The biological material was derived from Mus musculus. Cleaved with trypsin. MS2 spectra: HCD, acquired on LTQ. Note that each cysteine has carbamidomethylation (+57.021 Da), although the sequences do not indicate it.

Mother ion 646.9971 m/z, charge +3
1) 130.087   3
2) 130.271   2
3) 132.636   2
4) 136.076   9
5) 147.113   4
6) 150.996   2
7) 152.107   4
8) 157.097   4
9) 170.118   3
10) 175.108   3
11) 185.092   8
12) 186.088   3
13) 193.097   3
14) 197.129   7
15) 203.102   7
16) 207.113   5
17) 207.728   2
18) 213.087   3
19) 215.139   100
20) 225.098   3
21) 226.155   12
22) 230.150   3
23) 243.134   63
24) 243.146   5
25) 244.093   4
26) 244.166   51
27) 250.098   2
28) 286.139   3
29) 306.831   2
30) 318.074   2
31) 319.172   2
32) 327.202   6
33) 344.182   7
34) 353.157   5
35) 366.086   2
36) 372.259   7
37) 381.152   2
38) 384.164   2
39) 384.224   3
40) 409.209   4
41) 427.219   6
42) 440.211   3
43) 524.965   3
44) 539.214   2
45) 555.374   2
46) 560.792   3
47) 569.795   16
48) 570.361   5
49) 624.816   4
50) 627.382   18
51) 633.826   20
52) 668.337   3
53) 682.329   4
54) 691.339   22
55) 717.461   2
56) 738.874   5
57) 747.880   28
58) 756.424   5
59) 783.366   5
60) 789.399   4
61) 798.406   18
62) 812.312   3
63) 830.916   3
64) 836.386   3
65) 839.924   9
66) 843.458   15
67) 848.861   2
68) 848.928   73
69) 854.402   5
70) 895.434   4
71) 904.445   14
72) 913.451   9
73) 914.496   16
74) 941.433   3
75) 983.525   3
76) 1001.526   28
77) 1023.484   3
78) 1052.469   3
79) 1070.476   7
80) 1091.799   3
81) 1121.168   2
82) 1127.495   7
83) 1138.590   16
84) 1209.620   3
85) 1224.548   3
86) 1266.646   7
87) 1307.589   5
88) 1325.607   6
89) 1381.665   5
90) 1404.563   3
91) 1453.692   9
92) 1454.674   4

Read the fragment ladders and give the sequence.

Precursor record: m/z 646.9971 | charge 3+ | neutral mass 1937.969 Da.

The y ladder begins at 19.018 (water plus a proton) and is read from the C-terminus:
y1 147.113: +128.095 = K
y2 244.166: +97.053 = P
y3 372.259: +128.093 = K
y5 570.361: +198.102 = possibly P + T
y6 627.382: +57.021 = G
y7 756.424: +129.042 = E
y8 843.458: +87.034 = S
y9 914.496: +71.038 = A
y10 1001.526: +87.030 = S
y11 1138.590: +137.064 = H
y12 1209.620: +71.030 = A
y13 1266.646: +57.026 = G
y14 1381.665: +115.019 = D
The whole peptide (MH+) lies 557.31 above the last y ion, matching an unread stretch

b ladder, starting at 1.007 for a proton, read from the N-terminus:
b2 243.134: +242.127 = possibly E + L/I, or K + N
b3 344.182: +101.048 = T

From b 344.182, y 1381.665 and the neutral mass: 214.14 = possibly L/I + T

Together the steps give (242.127 Da)T(214.14 Da)DGAHSASEG(198.102 Da)KPK, with each open stretch written as its mass.

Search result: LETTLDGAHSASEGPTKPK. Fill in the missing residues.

LE accounts for the 242.127 gap (calc. 242.127).
TL accounts for the 214.14 gap (calc. 214.132).
PT accounts for the 198.102 gap (calc. 198.100).
Its calculated mass is 1937.969 Da, and the precursor gives 1937.969.

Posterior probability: 99%
Ions assigned: y1 (147.113), y2 (244.166), y3 (372.259), y5 (570.361), y6 (627.382), y7 (756.424), y8 (843.458), y9 (914.496), y10 (1001.526), y11 (1138.590), y11++ (569.795), y12 (1209.620), y13 (1266.646), y13++ (633.826), y14 (1381.665), y14++ (691.339), y15++ (747.880), y16++ (798.406), y17++ (848.928), y18++ (913.451), b2 (243.134), b3 (344.182), y1-NH3 (130.087), y2-H2O (226.155), y10-H2O (983.525), y11-H2O++ (560.792), y13-H2O++ (624.816), y14-H2O++ (682.329), y15-H2O++ (738.874), y16-H2O++ (789.399), y17-H2O++ (839.924), y18-H2O++ (904.445), b4-H2O (427.219), a2 (215.139), TT-CO internal (175.108), TT-H2O internal (185.092), TT internal (203.102), HS internal (225.098), TK internal (230.150), DGA internal (244.093), LDG internal (286.139), PTK internal (327.202), GAHS internal (353.157), DGAH internal (381.152), GPTK internal (384.224)